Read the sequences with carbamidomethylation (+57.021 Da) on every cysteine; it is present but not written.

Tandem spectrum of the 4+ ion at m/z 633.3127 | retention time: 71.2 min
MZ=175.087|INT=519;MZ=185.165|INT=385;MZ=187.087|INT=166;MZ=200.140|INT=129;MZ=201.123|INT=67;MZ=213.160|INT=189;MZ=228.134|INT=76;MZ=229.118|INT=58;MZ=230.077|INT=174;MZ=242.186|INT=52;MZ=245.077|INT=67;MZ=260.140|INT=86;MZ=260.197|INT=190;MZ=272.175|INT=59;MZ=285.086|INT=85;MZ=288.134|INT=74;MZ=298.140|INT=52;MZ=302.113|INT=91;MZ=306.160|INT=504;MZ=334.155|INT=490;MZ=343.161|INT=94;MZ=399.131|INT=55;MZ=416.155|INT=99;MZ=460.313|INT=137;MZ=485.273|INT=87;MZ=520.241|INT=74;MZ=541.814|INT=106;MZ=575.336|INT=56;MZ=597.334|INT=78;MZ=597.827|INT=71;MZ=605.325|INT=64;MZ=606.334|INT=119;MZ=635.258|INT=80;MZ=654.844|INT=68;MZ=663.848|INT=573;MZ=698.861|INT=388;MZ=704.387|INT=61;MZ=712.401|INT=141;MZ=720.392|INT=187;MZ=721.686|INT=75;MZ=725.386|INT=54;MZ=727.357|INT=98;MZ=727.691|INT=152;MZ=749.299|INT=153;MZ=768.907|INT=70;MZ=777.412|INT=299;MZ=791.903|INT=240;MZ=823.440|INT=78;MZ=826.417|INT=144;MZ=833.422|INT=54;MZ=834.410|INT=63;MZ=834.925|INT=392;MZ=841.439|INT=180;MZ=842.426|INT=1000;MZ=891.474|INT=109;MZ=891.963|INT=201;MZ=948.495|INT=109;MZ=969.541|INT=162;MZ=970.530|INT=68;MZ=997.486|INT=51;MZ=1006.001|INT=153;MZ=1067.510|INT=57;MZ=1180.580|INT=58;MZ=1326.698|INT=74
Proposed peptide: FWWDNLDNIDEIKEHDSILK (secure, 99%)
Monoisotopic mass: 2529.2176 Da | Precursor error: +1.6 ppm | Share of listed intensity explained: 58% | Cleavages seen: 16 of 19 | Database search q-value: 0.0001 | Protein: isopentenyl-diphosphate Delta-isomerase (PSYICH_LOCUS7914, A0A9P0CYU7) | Organism: Psylliodes chrysocephalus | Precursor neutral mass: 2529.222 Da | Residues whose order the peaks leave open: F1-W2, S17-I18, L19-K20
Peaks accounted for:
| m/z | ion |
|---|---|
| 260.197 | y(2) |
| 460.313 | y(4) |
| 575.336 | y(5) |
| 712.401 | y(6) |
| 841.439 | y(7) |
| 969.541 | y(8) |
| 485.273 | y(8)(2+) |
| 541.814 | y(9)(2+) |
| 606.334 | y(10)(2+) |
| 1326.698 | y(11) |
| 663.848 | y(11)(2+) |
| 720.392 | y(12)(2+) |
| 777.412 | y(13)(2+) |
| 834.925 | y(14)(2+) |
| 891.474 | y(15)(2+) |
| 948.495 | y(16)(2+) |
| 1006.001 | y(17)(2+) |
| 334.155 | b(2) |
| 520.241 | b(3) |
| 635.258 | b(4) |
| 749.299 | b(5) |
| 242.186 | y(2)-H2O |
| 823.440 | y(7)-H2O |
| 597.334 | y(10)-H2O(2+) |
| 597.827 | y(10)-NH3(2+) |
| 654.844 | y(11)-H2O(2+) |
| 768.907 | y(13)-NH3(2+) |
| 826.417 | y(14)-NH3(2+) |
| 997.486 | y(17)-NH3(2+) |
| 306.160 | a(2) |
| 200.140 | internal-NL-CO |
| 201.123 | internal-SI |
| 228.134 | internal-NL |
| 229.118 | internal-LD |
| 230.077 | internal-DN |
| 245.077 | internal-DE |
| 302.113 | internal-WD |
| 343.161 | internal-DNL |
| 416.155 | internal-WDN |

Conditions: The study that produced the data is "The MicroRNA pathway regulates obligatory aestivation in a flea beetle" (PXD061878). The sample derives from Psylliodes chrysocephalus. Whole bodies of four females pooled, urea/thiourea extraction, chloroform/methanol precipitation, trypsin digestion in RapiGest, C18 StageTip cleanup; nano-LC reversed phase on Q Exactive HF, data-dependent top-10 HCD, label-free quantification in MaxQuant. Recorded for this sample: material: whole body, adult females (pool of 4). Protease: trypsin. Fragmentation method: HCD.